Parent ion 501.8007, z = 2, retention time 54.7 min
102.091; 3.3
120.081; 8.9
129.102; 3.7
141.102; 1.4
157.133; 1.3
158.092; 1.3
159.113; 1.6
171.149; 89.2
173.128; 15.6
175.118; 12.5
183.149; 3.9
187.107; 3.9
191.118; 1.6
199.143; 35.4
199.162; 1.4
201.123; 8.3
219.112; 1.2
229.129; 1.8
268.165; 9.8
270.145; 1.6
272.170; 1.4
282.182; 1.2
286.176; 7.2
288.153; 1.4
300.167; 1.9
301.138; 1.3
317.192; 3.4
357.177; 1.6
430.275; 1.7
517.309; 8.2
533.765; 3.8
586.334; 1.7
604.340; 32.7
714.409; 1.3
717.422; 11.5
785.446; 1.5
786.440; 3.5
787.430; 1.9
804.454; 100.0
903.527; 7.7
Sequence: VVSLSSLAAR
Est. probability: 0.99
Modified residues: none
Mass error: -0.1 ppm
Matched intensity: 90%
Stretches of unproven order: none
Ions assigned:
102.091; 3.3 (?)
120.081; 8.9 (?)
129.102; 3.7 (?)
141.102; 1.4 (?)
157.133; 1.3 (?)
158.092; 1.3 (y1-NH3)
159.113; 1.6 (internal VS-CO)
171.149; 89.2 (a2)
173.128; 15.6 (internal SL-CO)
175.118; 12.5 (y1)
183.149; 3.9 (?)
187.107; 3.9 (internal VS)
191.118; 1.6 (?)
199.143; 35.4 (b2)
199.162; 1.4 (?)
201.123; 8.3 (internal SL)
219.112; 1.2 (?)
229.129; 1.8 (y2-NH3)
268.165; 9.8 (b3-H2O)
270.145; 1.6 (internal SLS-H2O)
272.170; 1.4 (?)
282.182; 1.2 (?)
286.176; 7.2 (b3)
288.153; 1.4 (internal SLS)
300.167; 1.9 (y3-NH3)
301.138; 1.3 (?)
317.192; 3.4 (y3)
357.177; 1.6 (?)
430.275; 1.7 (y4)
517.309; 8.2 (y5)
533.765; 3.8 (?)
586.334; 1.7 (y6-H2O)
604.340; 32.7 (y6)
714.409; 1.3 (?)
717.422; 11.5 (y7)
785.446; 1.5 (?)
786.440; 3.5 (y8-H2O)
787.430; 1.9 (y8-NH3)
804.454; 100.0 (y8)
903.527; 7.7 (y9)

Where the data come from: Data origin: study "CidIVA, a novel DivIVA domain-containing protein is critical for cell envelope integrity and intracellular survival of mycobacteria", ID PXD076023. Conditions of this sample: organism: Mycobacterium smegmatis; material: cell lysate immunoprecipitate; treatment: anti-FLAG pull-down; time: 12 h growth. Proteins were digested with trypsin. These are HCD spectra acquired on orbitrap.